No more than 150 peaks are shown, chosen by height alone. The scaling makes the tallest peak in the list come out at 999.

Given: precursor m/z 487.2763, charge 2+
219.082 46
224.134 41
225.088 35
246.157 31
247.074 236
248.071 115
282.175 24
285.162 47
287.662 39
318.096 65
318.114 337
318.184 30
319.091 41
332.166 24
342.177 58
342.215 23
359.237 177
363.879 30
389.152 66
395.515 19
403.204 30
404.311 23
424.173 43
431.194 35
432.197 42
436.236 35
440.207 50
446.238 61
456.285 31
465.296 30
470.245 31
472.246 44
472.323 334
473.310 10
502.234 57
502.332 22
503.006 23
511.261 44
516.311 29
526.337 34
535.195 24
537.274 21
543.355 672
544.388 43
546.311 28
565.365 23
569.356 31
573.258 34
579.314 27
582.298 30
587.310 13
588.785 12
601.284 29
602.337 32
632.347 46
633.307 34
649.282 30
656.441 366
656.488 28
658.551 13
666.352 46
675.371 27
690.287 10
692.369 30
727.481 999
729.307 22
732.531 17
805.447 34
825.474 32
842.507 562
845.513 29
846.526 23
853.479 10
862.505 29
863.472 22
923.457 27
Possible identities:
* MDALALIAR (confidence 99%)
Modified residues: none
Precursor mass error: -4.7 ppm
Explained intensity: 66%
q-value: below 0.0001
Species: Caulobacter vibrioides
Observed mass: 972.538 Da
Peptide ends: one end was not made by the enzyme
Order not shown by the fragments: A8-R9
Assignments: a2 = 219.082, y2 = 246.157, b2 = 247.074, b3 = 318.114, y3-NH3 = 342.215, y3 = 359.237, b4 = 431.194, y4 = 472.323, b5 = 502.234, y5-NH3 = 526.337, y5 = 543.355, y6 = 656.441, y7 = 727.481, y8-NH3 = 825.474, y8 = 842.507

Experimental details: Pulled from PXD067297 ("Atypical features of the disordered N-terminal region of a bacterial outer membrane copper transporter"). Derived from Caulobacter vibrioides NA1000. Experimental condition: strain: NA1000; medium: PYE. The peptides come from proteins digested with trypsin. Measurements were performed with timsTOF Pro as the instrument.